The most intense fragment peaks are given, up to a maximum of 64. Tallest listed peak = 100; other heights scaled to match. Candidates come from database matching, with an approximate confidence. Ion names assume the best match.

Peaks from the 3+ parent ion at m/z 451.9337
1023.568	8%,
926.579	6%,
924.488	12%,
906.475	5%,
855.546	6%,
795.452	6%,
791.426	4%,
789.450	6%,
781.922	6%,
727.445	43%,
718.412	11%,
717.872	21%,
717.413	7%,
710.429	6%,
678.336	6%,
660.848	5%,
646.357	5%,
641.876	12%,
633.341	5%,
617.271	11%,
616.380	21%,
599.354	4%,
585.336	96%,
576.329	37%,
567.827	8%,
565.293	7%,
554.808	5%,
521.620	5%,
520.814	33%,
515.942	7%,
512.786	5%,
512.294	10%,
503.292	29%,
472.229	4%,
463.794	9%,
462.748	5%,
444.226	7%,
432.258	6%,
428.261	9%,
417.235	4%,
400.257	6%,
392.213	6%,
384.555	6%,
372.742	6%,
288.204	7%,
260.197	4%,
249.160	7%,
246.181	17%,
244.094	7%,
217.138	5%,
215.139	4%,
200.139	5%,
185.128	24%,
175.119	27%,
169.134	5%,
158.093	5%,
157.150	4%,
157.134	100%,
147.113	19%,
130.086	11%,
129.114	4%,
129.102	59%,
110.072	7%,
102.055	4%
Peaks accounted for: {"y1+ +K": 147.11, "y2+ +V": 246.18, "y6+": 727.45, "y7+ +K": 855.55, "y8+ +A": 926.58, "y8++": 463.79, "y9++ +N": 520.81, "y10++ +E": 585.34, "y11++ +I": 641.88, "b2+ +AI": 185.13, "b10++": 554.81, "y1-H2O+": 129.10, "y1-NH3+": 130.09, "y10-H2O++": 576.33, "a2+": 157.13, "internal AK": 200.14, "internal EN": 244.09, "immonium E": 102.06, "immonium R": 129.11}
Proposed sequence: AIENAKPRVEVK (very high)
Modifications: none
Formula: C59H104N18O18
Precursor error: +1.2 ppm
Precursor neutral mass: 1352.779 Da
Residues whose order the peaks leave open: P7-E10
Another precursor seems to contribute: TGKIAIGSR, charge 2, m/z 451.78; its peaks: y1+ 175.12, b4+ 400.26, y4+ 432.26, y5+ 503.29, y6+ 616.38

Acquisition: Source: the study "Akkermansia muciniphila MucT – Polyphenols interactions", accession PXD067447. Sample organism: Akkermansia muciniphila ATCC BAA-835. Conditions of this sample: strain: MucT (ATCC BAA-835); material: cells; medium: basal medium; treatment: vehicle control; time: 21 h. The digesting enzyme was trypsin. Instrument: Orbitrap Exploris 480 (fragmentation by HCD).